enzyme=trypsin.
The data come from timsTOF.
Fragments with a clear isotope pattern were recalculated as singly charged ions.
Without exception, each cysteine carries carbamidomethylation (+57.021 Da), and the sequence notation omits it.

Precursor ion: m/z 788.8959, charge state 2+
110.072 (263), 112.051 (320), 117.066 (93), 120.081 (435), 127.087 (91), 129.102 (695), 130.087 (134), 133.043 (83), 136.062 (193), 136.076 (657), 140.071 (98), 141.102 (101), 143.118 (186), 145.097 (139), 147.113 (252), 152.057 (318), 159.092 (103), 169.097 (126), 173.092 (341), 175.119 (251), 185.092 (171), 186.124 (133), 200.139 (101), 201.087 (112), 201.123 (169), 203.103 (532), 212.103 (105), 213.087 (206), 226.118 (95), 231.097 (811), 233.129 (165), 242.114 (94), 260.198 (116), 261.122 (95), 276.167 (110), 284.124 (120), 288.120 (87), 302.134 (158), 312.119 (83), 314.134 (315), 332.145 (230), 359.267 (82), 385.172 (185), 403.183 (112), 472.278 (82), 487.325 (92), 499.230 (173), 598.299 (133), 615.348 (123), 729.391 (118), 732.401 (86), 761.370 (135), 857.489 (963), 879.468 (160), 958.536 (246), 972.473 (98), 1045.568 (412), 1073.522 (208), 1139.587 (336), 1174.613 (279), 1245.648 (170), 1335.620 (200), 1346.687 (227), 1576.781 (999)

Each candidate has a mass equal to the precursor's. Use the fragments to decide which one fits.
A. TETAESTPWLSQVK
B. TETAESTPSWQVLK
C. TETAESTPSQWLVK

B, TETAESTPSWQVLK.

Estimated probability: 0.99
Assignments: 147.113 is y1, 260.198 is y2, 359.267 is y3, 487.325 is y4, 857.489 is y7, 958.536 is y8, 1045.568 is y9, 1174.613 is y10, 1245.648 is y11, 1346.687 is y12, 231.097 is b2, 332.145 is b3, 403.183 is b4, 129.102 is y1-H2O, 130.087 is y1-NH3, 213.087 is b2-H2O, 314.134 is b3-H2O, 385.172 is b4-H2O, 203.103 is a2, 1576.781 is parent, 284.124 is internal-ETA-H2O, 288.120 is internal-AES, 302.134 is internal-ETA, 499.230 is internal-PSWQ, 598.299 is internal-PSWQV, 159.092 is imm. W